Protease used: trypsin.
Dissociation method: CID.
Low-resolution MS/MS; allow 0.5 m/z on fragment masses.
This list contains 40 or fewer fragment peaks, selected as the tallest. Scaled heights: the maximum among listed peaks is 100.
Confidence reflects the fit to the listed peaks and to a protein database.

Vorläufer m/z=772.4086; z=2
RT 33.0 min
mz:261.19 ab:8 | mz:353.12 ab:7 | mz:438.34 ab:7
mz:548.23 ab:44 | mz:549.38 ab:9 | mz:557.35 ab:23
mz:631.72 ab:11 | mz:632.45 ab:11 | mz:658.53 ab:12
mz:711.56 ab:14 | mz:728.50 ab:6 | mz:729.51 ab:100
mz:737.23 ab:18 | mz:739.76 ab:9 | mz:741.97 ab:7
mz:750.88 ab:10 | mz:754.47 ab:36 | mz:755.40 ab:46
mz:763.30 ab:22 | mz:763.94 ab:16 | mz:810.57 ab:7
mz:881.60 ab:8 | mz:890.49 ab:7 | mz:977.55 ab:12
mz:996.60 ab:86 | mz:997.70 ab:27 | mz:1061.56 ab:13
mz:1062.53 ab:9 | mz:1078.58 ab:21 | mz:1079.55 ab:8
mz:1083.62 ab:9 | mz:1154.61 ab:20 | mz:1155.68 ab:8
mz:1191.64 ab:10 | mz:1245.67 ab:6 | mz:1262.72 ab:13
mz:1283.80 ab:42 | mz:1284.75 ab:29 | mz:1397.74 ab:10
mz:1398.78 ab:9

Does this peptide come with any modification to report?
The answer is no.

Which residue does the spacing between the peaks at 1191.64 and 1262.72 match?
The spacing comes out at 71.08. That corresponds to alanine (A), residue mass 71.04.

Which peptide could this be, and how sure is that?
APIALTSRADSAENK - 0.99

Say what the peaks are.
| m/z | ion |
|---|---|
| 261.19 | y2 |
| 353.12 | b4 |
| 438.34 | a5 |
| 548.23 | y5 |
| 631.72 | y12(2+) |
| 737.23 | y14(2+) |
| 763.30 | prec-H2O(2+) |
| 810.57 | b8 |
| 881.60 | b9 |
| 890.49 | y8 |
| 977.55 | y9 |
| 996.60 | b10 |
| 997.70 | b10 13C |
| 1061.56 | y10-NH3 |
| 1062.53 | y10-NH3 13C |
| 1078.58 | y10 |
| 1079.55 | y10 13C |
| 1083.62 | b11 |
| 1154.61 | b12 |
| 1155.68 | b12 13C |
| 1191.64 | y11 |
| 1245.67 | y12-NH3 |
| 1262.72 | y12 |
| 1283.80 | b13 |
| 1284.75 | b13 13C |
| 1397.74 | b14 |
| 1398.78 | b14 13C |

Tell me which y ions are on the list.
y2, y5, y8, y9, y10, y11, y12 and y14.

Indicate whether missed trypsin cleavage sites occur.
Uncut after R8; total 1.

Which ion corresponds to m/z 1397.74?
The peak at m/z 1397.74 is the ion b14, which here means the first 14 residues (APIALTSRADSAEN), charge 1+.